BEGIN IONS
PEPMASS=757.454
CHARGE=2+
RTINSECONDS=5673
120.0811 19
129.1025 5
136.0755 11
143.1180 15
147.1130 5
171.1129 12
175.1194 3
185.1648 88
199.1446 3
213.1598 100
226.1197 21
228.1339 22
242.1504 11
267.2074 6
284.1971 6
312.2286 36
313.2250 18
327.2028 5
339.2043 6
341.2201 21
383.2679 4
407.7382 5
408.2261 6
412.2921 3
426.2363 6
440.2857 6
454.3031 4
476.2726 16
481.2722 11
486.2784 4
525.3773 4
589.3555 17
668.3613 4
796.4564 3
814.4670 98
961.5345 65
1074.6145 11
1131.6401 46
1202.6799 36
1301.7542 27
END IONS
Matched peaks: y1 +K at 147.11 | y4 +SLE at 476.27 | y5 +L at 589.36 | y7 +PQ at 814.47 | y7²⁺ at 407.74 | y8 +F at 961.53 | y8²⁺ at 481.27 | y9 +I at 1074.61 | y10 +G at 1131.64 | y11 +A at 1202.68 | y12 +V at 1301.75 | b2 +IV at 213.16 | b3 +V at 312.23 | b4 +A at 383.27 | b5 +G at 440.29 | y1-H2O at 129.10 | y7-H2O at 796.46 | a2 at 185.16 | a5 at 412.29 | internal-VA-CO at 143.12 | internal-VA at 171.11 | internal-VV at 199.14 | internal-PQ at 226.12 | internal-VAG at 228.13 | internal-QL at 242.15 | internal-VVAG at 327.20 | internal-PQL at 339.20 | internal-VAGI at 341.22 | internal-PQLS at 426.24 | internal-PQLSLE at 668.36 | imm(F) at 120.08
Proposed peptide: IVVAGIFPQLSLEK
Probability: 0.99
PTMs: none | Molecular formula: C72H120N16O19 | Bond coverage: 9 of 13 | Species: Solanum lycopersicum | Measured neutral mass: 1512.893 Da | Residues whose order the peaks leave open: I1-V2, P8-Q9, S11-E13

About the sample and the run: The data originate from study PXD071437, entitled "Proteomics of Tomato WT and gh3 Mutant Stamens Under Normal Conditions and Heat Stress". Species sampled: Solanum lycopersicum. The sample: strain: Micro-Tom; material: stamens from 10 mm floral buds. Digestion of the proteins employed trypsin. Note that the instrument was Q Exactive.